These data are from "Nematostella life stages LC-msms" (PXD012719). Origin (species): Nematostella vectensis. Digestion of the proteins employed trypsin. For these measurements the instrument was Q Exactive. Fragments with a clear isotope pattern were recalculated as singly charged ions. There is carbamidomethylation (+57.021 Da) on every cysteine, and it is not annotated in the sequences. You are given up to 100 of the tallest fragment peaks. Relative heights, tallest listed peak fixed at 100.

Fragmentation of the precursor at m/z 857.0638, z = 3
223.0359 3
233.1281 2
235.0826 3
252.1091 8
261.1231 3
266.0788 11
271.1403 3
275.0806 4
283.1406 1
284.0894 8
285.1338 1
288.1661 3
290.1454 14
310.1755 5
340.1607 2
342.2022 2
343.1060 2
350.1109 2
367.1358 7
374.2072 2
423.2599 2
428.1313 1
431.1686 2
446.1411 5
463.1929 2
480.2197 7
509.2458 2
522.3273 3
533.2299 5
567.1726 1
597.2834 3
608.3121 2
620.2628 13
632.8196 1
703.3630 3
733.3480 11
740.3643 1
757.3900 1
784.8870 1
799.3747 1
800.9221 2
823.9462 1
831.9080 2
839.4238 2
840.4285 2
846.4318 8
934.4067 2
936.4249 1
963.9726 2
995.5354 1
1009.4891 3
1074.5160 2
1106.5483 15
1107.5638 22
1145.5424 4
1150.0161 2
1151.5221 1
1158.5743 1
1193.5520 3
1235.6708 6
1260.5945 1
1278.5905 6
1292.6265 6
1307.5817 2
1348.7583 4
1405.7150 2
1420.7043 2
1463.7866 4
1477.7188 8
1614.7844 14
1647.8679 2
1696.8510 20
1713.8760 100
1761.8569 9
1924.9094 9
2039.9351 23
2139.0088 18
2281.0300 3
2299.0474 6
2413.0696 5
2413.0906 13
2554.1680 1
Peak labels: 2039.9351 y18; 2139.0088 y19; 1106.5483 y10; 1614.7844 y15; 290.1454 y2; 2413.0906 y21; 620.2628 y6; 733.3480 y7; 1924.9094 y17; 1761.8569 y16; 1477.7188 y14; 846.4318 y8; 252.1091 internal HGG; 2299.0474 y20; 533.2299 y5; 271.1403 b3; 2281.0300 y20-H2O; 1009.4891 y9; 1150.0161 y20^2; 374.2072 internal PYL; 431.1686 b4; 1420.7043 y13; 799.3747 y15-NH3^2
First choice: GVNCVDYFHGGEKPYLISGADDR (confidence 0.99)
PTMs: only the fixed ones; Elemental formula: C112H165N31O37S; Error: -0.3 ppm; Share of listed intensity explained: 39%; Cleavages seen: 16 of 22; Source protein: Coatomer subunit beta' (NEMVEDRAFT_v1g239070, A7RL77); Residues: 187-209; Protein's organism: Nematostella vectensis; Residues whose order the peaks leave open: G1-V2, G11-K13, G19-D21, D22-R23